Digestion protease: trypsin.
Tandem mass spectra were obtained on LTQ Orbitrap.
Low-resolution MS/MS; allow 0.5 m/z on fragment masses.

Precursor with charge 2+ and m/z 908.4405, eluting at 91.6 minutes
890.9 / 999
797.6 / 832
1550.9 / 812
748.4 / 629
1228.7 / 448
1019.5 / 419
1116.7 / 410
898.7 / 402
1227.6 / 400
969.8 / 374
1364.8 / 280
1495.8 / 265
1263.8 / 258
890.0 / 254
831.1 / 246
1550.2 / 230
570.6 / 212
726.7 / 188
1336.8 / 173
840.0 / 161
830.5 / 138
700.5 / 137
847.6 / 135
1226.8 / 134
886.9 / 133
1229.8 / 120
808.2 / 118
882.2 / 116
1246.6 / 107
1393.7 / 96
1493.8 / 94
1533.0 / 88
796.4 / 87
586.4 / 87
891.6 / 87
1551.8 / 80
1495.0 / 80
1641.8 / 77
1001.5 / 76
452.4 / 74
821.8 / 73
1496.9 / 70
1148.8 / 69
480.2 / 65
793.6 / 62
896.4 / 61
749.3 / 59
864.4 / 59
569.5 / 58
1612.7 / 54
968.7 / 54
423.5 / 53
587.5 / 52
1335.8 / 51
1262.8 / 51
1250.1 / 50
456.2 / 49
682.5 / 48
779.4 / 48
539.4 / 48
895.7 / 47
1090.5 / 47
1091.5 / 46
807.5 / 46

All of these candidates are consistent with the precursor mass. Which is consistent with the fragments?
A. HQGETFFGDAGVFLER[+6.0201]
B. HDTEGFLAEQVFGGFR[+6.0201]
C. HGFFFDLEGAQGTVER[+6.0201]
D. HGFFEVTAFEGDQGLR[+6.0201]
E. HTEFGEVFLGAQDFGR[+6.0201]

A.

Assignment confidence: 0.99
Interpreted peaks: 797.6 [y7]; 1550.9 [y14]; 1228.7 [b12-H2O]; 1019.5 [b9]; 1116.7 [y10]; 969.8 [y9]; 1364.8 [y12]; 1263.8 [y11]; 831.1 [y15-H2O^2]; 570.6 [y4]; 726.7 [y6]; 840.0 [y15^2]; 830.5 [b7-NH3]; 700.5 [b6]; 847.6 [b7]; 1229.8 [b12-H2O+i]; 1246.6 [b12]; 1393.7 [b13]; 1493.8 [y13]; 1551.8 [y14+i]; 1495.0 [y13+i]; 1001.5 [b9-H2O]; 452.4 [b4]; 423.5 [y3]; 682.5 [b6-H2O]; 895.7 [y8-NH3]; 1090.5 [b10]